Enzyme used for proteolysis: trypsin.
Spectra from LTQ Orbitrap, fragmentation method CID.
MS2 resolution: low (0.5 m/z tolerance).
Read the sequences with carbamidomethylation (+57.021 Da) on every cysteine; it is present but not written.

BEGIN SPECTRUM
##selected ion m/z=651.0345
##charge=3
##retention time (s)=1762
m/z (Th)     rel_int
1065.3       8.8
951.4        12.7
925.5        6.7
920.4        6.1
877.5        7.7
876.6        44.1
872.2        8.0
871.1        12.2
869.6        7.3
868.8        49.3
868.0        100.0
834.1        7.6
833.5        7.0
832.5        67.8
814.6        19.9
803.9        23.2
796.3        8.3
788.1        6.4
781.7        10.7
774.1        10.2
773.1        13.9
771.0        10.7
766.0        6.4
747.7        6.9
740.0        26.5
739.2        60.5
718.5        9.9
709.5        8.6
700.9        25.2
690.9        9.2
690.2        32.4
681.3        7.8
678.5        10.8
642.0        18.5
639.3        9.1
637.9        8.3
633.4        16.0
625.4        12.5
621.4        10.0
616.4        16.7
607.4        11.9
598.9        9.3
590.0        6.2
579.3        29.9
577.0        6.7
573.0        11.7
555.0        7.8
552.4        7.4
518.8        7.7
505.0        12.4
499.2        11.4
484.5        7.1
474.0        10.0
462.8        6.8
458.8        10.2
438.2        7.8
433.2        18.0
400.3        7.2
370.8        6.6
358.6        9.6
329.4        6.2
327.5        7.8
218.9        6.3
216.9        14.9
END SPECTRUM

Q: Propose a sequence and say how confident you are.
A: TDAGEVTIKPTQLVHLTK
Posterior probability: 99%

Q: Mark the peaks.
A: 474.0 = b5, 518.8 = y9²⁺, 579.3 = y16³⁺ or y5-H2O, 621.4 = b12²⁺, 639.3 = y11²⁺, 690.2 = y12²⁺, 718.5 = b14-H2O²⁺, 739.2 = y13²⁺, 796.3 = b15²⁺, 803.9 = y14²⁺, 832.5 = y15²⁺, 868.0 = y16²⁺, 925.5 = y17²⁺

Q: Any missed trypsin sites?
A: The peptide contains none.

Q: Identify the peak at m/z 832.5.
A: The ion at m/z 832.5 is y15²⁺, corresponding to the last 15 residues (GEVTIKPTQLVHLTK), charge 2+.

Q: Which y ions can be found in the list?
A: y9, y11, y12, y13, y14, y15, y16 and y17.

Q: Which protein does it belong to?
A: Lysine--tRNA ligase (lysS, A0A2T5IPC8), residues 127 to 144.